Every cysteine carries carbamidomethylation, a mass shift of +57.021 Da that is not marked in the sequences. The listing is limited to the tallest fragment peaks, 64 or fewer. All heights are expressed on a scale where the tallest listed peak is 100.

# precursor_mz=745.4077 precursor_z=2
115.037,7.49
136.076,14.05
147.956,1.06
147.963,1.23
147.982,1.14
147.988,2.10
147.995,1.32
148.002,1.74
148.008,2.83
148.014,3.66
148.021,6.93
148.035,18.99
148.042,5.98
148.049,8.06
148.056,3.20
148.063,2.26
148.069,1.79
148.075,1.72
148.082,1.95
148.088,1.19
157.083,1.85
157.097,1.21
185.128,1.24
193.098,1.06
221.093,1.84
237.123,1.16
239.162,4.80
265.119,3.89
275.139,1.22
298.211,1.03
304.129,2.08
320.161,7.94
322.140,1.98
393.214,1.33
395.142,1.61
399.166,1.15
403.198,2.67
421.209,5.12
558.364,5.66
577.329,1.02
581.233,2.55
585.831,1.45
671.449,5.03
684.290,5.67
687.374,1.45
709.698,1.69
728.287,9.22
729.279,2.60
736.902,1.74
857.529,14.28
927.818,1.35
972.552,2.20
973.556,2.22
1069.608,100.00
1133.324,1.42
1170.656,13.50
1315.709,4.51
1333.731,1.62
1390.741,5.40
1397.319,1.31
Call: VGYTPDWIFLLR[Label:13C(6)15N(4)]
Probability: 99%
PTMs: a heavy SILAC label on R12 | Chemical formula: C67[13C]6H106N12[15N]4O17 | Cleavages seen: 10 of 11 | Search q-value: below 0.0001 | Neutral mass: 1488.801 Da | Residues the ladder does not order: F9-L10
Marked peaks:
imm Y 136.076
b2 157.097
y1 185.128
int GY-CO 193.098
int GY 221.093
int YT-CO 237.123
int YT 265.119
y2 298.211
int GYT-H2O 304.129
b3 320.161
int GYT 322.140
a4 393.214
int PDW 399.166
b4-H2O 403.198
b4 421.209
y4 558.364
y9^2 585.831
y5 671.449
precursor-NH3^2 736.902
y6 857.529
y7 972.552
y7 13C 973.556
y8 1069.608
y9 1170.656
y10-H2O 1315.709
y10 1333.731
y11 1390.741

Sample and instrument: The sample under study is from Homo sapiens. Recorded for this sample: strain: Jurkat T cells with heavy-labelled Raji B cells; material: PD-1-OST affinity-purified complexes from cell lysate; extract: Strep-Tactin affinity purification. Digestion: trypsin. Spectra were acquired on Orbitrap Fusion Lumos. The software merged each recognised isotope cluster into one peak at charge 1.